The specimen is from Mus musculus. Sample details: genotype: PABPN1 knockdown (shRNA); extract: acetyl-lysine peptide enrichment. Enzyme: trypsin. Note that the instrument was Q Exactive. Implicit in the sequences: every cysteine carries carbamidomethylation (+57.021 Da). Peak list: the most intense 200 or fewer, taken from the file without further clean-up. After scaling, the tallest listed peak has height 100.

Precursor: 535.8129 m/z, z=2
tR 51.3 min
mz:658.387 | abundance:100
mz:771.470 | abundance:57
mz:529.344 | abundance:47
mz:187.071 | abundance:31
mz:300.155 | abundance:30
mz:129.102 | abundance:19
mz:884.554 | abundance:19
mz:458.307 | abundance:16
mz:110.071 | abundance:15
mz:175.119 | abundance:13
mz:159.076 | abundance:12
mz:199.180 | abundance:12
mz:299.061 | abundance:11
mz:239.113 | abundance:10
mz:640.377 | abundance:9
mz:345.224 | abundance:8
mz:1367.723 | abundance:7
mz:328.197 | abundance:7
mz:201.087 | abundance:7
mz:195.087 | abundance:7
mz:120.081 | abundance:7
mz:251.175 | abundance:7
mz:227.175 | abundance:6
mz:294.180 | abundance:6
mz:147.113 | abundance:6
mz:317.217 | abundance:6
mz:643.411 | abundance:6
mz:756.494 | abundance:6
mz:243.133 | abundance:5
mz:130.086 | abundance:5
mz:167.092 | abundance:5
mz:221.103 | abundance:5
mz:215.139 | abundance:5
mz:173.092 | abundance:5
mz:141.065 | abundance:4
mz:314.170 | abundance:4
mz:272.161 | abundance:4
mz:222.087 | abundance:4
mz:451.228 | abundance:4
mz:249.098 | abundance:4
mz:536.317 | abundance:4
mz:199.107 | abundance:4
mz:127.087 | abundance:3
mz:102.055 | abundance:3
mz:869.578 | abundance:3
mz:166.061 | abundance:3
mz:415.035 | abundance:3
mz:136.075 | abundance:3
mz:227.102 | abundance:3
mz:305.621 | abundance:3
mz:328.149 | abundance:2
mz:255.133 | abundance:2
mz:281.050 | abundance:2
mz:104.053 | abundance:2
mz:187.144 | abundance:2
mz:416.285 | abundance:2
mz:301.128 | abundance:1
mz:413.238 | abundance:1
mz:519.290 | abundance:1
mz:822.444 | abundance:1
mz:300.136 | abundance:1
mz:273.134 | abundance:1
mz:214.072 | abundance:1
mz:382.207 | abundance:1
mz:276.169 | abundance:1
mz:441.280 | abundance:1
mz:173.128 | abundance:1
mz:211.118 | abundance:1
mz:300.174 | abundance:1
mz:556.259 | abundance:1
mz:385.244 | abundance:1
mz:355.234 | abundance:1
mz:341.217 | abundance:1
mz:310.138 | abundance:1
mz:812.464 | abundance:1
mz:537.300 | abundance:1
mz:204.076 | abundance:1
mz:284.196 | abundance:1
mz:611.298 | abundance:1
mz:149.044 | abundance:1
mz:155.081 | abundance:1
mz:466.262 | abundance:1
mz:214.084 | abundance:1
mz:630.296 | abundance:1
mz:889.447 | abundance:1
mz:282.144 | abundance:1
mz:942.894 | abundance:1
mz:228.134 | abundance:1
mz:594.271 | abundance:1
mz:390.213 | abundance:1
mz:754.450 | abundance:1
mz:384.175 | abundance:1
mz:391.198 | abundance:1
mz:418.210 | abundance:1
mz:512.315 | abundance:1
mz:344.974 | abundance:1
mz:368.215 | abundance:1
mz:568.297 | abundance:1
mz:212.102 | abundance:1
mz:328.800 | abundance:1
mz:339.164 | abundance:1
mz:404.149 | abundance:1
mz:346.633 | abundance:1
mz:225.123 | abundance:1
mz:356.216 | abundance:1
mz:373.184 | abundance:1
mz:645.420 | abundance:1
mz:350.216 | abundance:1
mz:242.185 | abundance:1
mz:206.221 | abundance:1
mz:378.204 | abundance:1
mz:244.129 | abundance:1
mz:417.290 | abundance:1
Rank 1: GELLEAIK[Acetyl]R (confidence 0.99)
Modified residues: acetylation on K8 | Precursor error: -1.8 ppm | Share of listed intensity explained: 65% | Bonds covered: 7 of 8
Explained peaks: 102.055 = immonium E | 159.076 = a2+ | 173.092 = int. EA-CO | 175.119 = y1+ | 187.071 = b2+ | 199.180 = int. LL-CO | 201.087 = int. EA | 215.139 = int. EL-CO | 225.123 = int. EL-H2O | 227.175 = int. LL | 243.133 = int. EL | 272.161 = a3+ | 282.144 = b3-H2O+ | 284.196 = int. IK[Acetyl] | 300.155 = b3+ | 314.170 = int. LEA | 328.197 = y2-NH3+ | 345.224 = y2+ | 355.234 = int. AIK[Acetyl] | 356.216 = int. ELL | 385.244 = a4+ | 413.238 = b4+ | 441.280 = y3-NH3+ | 458.307 = y3+ | 512.315 = y4-NH3+ | 529.344 = y4+ | 640.377 = y5-H2O+ | 658.387 = y5+ | 754.450 = y6-NH3+ | 771.470 = y6+ | 884.554 = y7+